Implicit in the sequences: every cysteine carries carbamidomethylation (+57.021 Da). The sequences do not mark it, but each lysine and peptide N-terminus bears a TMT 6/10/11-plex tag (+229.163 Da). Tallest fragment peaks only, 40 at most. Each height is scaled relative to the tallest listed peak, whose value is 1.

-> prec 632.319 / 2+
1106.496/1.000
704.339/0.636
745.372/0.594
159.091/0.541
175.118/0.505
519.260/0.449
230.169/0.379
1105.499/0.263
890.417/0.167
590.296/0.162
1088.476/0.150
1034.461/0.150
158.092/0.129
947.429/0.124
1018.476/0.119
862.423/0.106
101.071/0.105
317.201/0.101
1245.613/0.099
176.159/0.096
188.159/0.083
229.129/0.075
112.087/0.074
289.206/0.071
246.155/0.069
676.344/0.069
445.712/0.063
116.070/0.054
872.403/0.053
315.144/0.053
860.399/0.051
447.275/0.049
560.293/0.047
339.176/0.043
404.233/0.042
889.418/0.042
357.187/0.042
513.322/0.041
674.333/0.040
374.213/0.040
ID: SSDANWQAR
Assignment confidence: 99%
Modified residues: only the fixed ones
Elemental formula: C50[13C]4H83N16[15N]O18
Intensity explained: 69%
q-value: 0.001
Protein: Class II aldolase/adducin N-terminal domain-containing protein (NEMVEDRAFT_v1g97774, A7RYC2)
Residues: 2-10
Order taken from the database: none
Fragment assignments: 175.12 = y1; 246.16 = y2; 374.21 = y3; 560.29 = y4; 674.33 = y5; 745.37 = y6; 860.40 = y7; 947.43 = y8; 317.20 = b1; 404.23 = b2; 519.26 = b3; 590.30 = b4; 704.34 = b5; 890.42 = b6; 1018.48 = b7; 158.09 = y1-NH3; 229.13 = y2-NH3; 357.19 = y3-NH3; 872.40 = b6-H2O; 289.21 = a1; 676.34 = a5; 862.42 = a6; 315.14 = WQ internal; 101.07 = immonium Q; 112.09 = immonium R-NH3; 159.09 = immonium W; 230.17 = intact tag

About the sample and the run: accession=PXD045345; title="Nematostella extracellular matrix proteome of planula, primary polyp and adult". Taxon: Nematostella vectensis. Experimental condition: material: decellularized mesoglea (extracellular matrix). Peptides were generated by digestion with trypsin. The experiment used Q Exactive as its mass spectrometer.